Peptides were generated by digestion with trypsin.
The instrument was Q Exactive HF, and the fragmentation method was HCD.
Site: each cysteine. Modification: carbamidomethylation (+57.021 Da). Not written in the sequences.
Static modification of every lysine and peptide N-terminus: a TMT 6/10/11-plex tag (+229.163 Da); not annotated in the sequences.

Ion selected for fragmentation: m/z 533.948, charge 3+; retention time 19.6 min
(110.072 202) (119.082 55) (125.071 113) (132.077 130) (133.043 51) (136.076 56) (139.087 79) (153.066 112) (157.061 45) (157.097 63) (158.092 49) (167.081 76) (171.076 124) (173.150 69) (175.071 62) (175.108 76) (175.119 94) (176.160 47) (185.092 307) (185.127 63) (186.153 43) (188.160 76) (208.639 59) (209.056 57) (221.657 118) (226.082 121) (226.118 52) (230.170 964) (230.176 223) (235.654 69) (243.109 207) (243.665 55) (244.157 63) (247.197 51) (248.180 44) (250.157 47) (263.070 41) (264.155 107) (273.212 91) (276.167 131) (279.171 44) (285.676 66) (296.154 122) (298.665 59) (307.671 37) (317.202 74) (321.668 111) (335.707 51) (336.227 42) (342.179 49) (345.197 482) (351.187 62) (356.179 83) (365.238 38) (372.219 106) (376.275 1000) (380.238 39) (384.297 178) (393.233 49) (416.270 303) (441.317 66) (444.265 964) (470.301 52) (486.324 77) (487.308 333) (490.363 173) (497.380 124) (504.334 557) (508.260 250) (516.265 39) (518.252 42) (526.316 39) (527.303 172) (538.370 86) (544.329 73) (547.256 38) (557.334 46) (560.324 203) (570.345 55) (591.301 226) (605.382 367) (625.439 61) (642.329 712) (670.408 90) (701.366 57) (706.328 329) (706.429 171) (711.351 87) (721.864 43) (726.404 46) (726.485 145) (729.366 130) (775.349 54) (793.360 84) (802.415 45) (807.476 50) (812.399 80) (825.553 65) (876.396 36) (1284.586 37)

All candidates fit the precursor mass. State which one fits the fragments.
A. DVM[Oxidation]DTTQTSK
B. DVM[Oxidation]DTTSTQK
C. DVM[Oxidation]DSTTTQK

C
Ion matches (b and y): 5 for A, 7 for B and 10 for C.

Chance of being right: 0.99
Ion assignments: [(230.170, "tag ion"), (244.157, "y2-NH3^2+"), (317.202, "a1"), (345.197, "b1"), (376.275, "y1"), (416.270, "a2"), (444.265, "b2"), (486.324, "y2-H2O"), (487.308, "y2-NH3"), (504.334, "y2"), (527.303, "b3-CH4SO"), (591.301, "b3"), (605.382, "y3"), (642.329, "b4-CH4SO"), (706.328, "b4"), (706.429, "y4"), (729.366, "b5-CH4SO"), (775.349, "b5-H2O"), (793.360, "b5"), (807.476, "y5"), (876.396, "b6-H2O")]